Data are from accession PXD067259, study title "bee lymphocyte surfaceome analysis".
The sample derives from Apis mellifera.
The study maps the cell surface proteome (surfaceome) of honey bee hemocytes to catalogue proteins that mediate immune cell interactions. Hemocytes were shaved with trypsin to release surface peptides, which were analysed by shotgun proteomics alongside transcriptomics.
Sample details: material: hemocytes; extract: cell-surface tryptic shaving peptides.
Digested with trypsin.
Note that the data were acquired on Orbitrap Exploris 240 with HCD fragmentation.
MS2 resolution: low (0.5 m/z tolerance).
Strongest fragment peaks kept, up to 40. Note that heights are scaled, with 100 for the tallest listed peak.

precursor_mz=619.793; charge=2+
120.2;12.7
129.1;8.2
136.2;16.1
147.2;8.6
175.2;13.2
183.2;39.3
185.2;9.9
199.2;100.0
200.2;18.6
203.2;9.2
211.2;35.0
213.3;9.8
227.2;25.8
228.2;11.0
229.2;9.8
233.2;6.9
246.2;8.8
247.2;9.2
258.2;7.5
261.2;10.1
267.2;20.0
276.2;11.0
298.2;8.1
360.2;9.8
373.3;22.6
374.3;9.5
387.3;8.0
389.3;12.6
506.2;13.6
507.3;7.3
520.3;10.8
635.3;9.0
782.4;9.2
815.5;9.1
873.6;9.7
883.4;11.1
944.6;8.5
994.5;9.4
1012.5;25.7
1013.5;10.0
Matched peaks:
147.2 y1 +K
276.2 y2 +E
520.3 y4 +DE
635.3 y5 +D
782.4 y6 +F
883.4 y7 +T
1012.5 y8 +E
227.2 b2 +LI
129.1 y1-H2O
258.2 y2-H2O
387.3 y3-H2O
199.2 a2
120.2 immonium F
1013.5 y8 M+1
Candidates:
  LIETFDDEEK (confidence 0.99)
Elemental formula: C54H83N11O22 | Monoisotopic mass: 1237.5714 Da | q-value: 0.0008 | Protein match: Calnexin isoform X1 (552528, A0A7M7GL57) | Organism: Apis mellifera | Measured neutral mass: 1237.571 Da